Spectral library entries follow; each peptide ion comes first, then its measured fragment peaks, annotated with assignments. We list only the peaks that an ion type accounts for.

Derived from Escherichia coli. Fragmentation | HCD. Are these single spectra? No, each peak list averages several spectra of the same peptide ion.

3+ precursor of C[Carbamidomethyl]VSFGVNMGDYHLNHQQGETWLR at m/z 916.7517
    110.072	0.069 (imm. H)
    120.081	0.074 (imm. F)
    133.043	0.153 (a1+)
    175.119	0.141 (y1+)
    232.112	1.000 (a2+)
    260.107	0.295 (b2+)
    292.130	0.070 (int. SFG)
    329.128	0.174 (b3-H2O+)
    347.139	0.195 (b3+)
    575.331	0.063 (y4+)
    759.882	0.062 (y12++)
    761.395	0.088 (y6+)
    841.415	0.132 (y13++)
    889.453	0.076 (y7+)
    927.441	0.108 (y15++)
    992.960	0.075 (y16++)
    1017.513	0.101 (y8+)
    1041.468	0.064 (y17-NH3++)
    1049.978	0.143 (y17++)
    1050.483	0.205 (y17++ isotope)
    1099.515	0.053 (y18++)
    1119.516	0.056 (y19-NH3++)
    1128.027	0.179 (y19++)
    1154.574	0.102 (y9+)
    1201.559	0.080 (y20++)
    1236.567	0.081 (y21-NH3++)
    1245.075	0.196 (y21++)
    1245.578	0.331 (y21++ isotope)
    1268.615	0.162 (y10+)
    1381.702	0.103 (y11+)
Chance of being right: 99%

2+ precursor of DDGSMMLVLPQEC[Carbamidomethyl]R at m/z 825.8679
    175.119	0.132 (y1+)
    231.061	0.080 (b2+)
    288.083	0.063 (b3+)
    335.150	0.127 (y2+)
    357.105	0.162 (b4-H2O+)
    375.115	0.096 (b4+)
    488.145	0.099 (b5-H2O+)
    506.156	0.053 (b5+)
    637.195	0.068 (b6+)
    672.277	0.109 (y5-NH3+)
    689.305	1.000 (y5+)
    802.389	0.699 (y6+)
    901.457	0.556 (y7+)
    1014.542	0.390 (y8+)
    1145.583	0.254 (y9+)
    1276.626	0.067 (y10+)
Chance of being right: 99%